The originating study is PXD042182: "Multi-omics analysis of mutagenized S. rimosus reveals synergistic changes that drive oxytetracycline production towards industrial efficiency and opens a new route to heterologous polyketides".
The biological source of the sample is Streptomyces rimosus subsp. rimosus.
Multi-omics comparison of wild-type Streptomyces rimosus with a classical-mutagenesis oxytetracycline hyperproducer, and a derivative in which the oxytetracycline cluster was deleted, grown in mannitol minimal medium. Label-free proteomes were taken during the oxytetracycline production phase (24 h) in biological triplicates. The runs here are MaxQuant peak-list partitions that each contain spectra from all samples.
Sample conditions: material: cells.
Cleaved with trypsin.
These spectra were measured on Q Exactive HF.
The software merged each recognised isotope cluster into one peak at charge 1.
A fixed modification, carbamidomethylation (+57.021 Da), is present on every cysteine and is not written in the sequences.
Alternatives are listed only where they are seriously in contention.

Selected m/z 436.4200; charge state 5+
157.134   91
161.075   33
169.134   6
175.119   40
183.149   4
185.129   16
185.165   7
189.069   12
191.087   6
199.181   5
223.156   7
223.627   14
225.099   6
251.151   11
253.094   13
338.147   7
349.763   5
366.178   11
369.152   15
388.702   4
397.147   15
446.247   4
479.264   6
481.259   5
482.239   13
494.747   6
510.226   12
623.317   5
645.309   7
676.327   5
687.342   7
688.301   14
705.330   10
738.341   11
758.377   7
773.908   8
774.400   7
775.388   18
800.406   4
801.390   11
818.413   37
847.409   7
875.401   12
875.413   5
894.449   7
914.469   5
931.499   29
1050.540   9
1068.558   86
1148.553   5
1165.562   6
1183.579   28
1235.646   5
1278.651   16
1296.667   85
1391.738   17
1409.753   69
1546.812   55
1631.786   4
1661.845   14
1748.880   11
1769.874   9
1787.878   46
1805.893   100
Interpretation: AIGMGSDHLLDHLLSGDRDR 0.99
Mods: none
Monoisotopic mass: 2177.0647 Da
Explained intensity: 81%
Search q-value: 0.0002
Protein's organism: Streptomyces rimosus
Measured neutral mass: 2177.064 Da
Order not fixed by the main ion series: A1-I2, G3-M4, S15-D17, R18-D19
Marked peaks:
mz,ion
175.119,y(1) +R
446.247,y(3) +RD
223.627,y(3)^2
705.330,y(6) +SGD
818.413,y(7) +L
931.499,y(8) +L
1068.558,y(9) +H
1183.579,y(10) +D
1296.667,y(11) +L
1409.753,y(12) +L
1546.812,y(13) +H
773.908,y(13)^2
1661.845,y(14) +D
1748.880,y(15) +S
1805.893,y(16) +G
185.129,b(2) +AI
688.301,y(6)-NH3
800.406,y(7)-H2O
801.390,y(7)-NH3
914.469,y(8)-NH3
1050.540,y(9)-H2O
1278.651,y(11)-H2O
1391.738,y(12)-H2O
1787.878,y(16)-H2O
894.449,y(16)-H2O^2
157.134,a(2)
161.075,internal GM-CO
189.069,internal GM
223.156,internal HL-CO
225.099,internal DH-CO
251.151,internal HL
253.094,internal DH
366.178,internal DHL
397.147,internal GSDH
479.264,internal DHLL